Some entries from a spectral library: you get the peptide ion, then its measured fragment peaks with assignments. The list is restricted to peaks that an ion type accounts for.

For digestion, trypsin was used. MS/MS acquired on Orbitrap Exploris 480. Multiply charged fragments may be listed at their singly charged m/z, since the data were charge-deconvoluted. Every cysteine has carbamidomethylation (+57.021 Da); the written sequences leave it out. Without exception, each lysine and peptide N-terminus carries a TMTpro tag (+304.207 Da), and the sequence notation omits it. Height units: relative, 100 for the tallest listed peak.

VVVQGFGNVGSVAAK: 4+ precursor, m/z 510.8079
#1 120.08=20 "imm F"
#2 305.21=10 "cleaved tag"
#3 404.28=16 "b1"
#4 451.32=91 "y1"
#5 503.35=40 "b2"
#6 522.36=100 "y2"
#7 593.39=69 "y3"
#8 602.42=20 "b3"
#9 730.48=8 "b4"
#10 787.50=18 "b5"
Confidence: high